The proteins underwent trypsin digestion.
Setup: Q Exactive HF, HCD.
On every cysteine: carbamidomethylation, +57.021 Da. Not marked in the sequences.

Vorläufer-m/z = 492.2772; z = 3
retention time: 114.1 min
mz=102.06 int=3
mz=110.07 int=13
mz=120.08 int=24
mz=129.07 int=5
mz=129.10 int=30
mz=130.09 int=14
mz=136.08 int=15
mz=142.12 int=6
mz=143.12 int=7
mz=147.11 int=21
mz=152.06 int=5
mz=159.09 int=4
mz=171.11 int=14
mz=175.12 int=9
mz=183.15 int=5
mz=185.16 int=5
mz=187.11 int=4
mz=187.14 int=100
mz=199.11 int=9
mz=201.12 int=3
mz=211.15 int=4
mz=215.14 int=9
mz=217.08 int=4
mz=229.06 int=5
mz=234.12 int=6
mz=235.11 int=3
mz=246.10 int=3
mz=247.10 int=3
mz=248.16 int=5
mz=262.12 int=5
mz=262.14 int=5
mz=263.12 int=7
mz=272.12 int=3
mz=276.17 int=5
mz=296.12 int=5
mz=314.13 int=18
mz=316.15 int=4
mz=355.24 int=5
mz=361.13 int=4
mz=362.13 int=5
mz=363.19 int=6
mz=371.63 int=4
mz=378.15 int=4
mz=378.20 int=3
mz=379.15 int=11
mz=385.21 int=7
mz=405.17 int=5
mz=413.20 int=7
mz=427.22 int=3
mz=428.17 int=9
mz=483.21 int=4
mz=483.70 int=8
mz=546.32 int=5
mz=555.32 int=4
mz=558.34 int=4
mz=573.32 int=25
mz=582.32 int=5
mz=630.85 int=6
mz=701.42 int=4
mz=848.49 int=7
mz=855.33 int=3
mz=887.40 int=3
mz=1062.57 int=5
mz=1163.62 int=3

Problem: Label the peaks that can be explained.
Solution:
147.11: y1
262.14: y2
363.19: y3
573.32: y5
701.42: y6
848.49: y7
1062.57: y9
1163.62: y10
582.32: y10 2+
630.85: y11 2+
215.14: b2
129.10: y1-H2O
130.09: y1-NH3
555.32: y5-H2O
187.14: a2
171.11: internal PT-CO
183.15: internal IP-CO
199.11: internal PT
211.15: internal IP
276.17: internal FK
296.12: internal PTD-H2O
314.13: internal PTD
316.15: internal TDV
413.20: internal PTDV
427.22: internal IPTD
120.08: immonium F

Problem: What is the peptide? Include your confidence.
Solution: TIPTDVFKPLTDK
Reliability: very strong
Also possible: nothing close

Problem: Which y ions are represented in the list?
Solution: y1, y2, y3, y5, y6, y7, y9, y10 and y11.